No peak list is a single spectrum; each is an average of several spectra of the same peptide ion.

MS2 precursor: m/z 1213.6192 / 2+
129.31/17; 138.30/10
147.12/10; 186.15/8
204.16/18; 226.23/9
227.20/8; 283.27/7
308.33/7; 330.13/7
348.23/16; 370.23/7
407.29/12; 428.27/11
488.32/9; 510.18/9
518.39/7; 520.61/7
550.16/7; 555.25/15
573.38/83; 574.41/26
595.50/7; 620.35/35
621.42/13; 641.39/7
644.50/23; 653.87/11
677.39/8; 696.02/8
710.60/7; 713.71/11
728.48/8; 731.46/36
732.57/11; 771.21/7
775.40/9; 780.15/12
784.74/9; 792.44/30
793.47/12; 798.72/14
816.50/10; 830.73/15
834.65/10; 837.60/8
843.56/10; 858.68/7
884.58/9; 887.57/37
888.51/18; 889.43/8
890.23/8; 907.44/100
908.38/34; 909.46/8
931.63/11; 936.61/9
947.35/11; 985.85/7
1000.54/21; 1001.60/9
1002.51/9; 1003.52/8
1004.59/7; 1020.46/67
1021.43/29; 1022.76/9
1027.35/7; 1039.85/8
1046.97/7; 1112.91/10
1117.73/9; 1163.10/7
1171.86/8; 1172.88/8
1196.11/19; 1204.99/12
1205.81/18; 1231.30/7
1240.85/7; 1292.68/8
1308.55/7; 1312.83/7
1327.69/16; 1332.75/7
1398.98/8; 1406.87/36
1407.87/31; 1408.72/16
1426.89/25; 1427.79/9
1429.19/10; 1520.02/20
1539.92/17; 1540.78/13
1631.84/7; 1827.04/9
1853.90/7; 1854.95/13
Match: ARYNDGDDIPPLVIGVSAPQGSGK
Confidence: high, 99%
Alternatives: none found
Mods: none
Molecular formula: C105H168N30O36
Share of listed intensity explained: 59%
Bond coverage: 14 of 23
Annotation: 147.12: y1 | 204.16: y2 | 348.23: y4 | 573.38: y6 | 644.50: y7 | 731.46: y8 | 887.57: y10 | 1000.54: y11 | 1406.87: y15 | 1520.02: y16 | 620.35: b5 | 677.39: b6 | 792.44: b7 | 907.44: b8 | 1020.46: b9 | 1327.69: b12 | 1426.89: b13 | 1539.92: b14 | 1853.90: b18 | 186.15: y2-H2O | 488.32: b4-NH3 | 775.40: b7-NH3 | 1002.51: b9-H2O | 1204.99: prec-H2O++ | 574.41: y6 iso1 | 621.42: b5 iso1 | 732.57: y8 iso1 | 793.47: b7 iso1 | 888.51: y10 iso1 | 908.38: b8 iso1 | 1001.60: y11 iso1 | 1021.43: b9 iso1 | 1407.87: y15 iso1 | 1427.79: b13 iso1 | 1540.78: b14 iso1

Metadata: The sample was sourced from Zea mays. Fragment ions were generated by HCD. Fragment tolerance: 0.5 m/z.